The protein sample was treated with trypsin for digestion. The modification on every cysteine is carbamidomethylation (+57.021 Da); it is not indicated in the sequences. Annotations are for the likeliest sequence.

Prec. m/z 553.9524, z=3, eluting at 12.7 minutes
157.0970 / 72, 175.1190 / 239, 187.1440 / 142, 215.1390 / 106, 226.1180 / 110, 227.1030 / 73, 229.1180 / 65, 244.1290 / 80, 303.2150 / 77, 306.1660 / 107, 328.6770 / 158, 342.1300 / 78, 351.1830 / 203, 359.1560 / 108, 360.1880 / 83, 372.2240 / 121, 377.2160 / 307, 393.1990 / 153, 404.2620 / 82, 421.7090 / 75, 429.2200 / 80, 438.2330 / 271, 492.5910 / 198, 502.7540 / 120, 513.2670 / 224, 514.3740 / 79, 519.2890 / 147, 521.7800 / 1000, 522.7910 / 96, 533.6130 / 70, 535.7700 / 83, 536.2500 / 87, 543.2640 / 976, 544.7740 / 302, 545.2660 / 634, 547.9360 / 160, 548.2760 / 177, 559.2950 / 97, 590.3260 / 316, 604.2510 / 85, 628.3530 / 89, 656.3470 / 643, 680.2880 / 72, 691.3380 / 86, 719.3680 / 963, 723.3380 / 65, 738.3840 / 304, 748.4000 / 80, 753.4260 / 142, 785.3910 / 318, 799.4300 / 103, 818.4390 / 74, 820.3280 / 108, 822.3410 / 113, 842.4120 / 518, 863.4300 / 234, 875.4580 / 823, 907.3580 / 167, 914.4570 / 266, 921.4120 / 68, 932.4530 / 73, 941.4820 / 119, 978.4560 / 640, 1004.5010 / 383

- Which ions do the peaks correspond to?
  {"157.0970": "int(GV)", "175.1190": "y1", "229.1180": "int(VE)", "303.2150": "y2", "328.6770": "b7^2", "351.1830": "y6-H2O^2", "360.1880": "y6^2", "393.1990": "b8^2", "404.2620": "y3", "421.7090": "b9^2", "429.2200": "b5", "438.2330": "y8^2", "502.7540": "y9^2", "519.2890": "y4", "535.7700": "b11^2", "543.2640": "b6", "548.2760": "precursor-NH3^3", "559.2950": "y10^2", "590.3260": "y5", "628.3530": "a7", "656.3470": "b7", "719.3680": "y6", "785.3910": "b8", "818.4390": "y7", "842.4120": "b9", "875.4580": "y8", "941.4820": "b10", "1004.5010": "y9"}

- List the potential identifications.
  RAGGSNIEGVEADTKR
Conf.: 0.99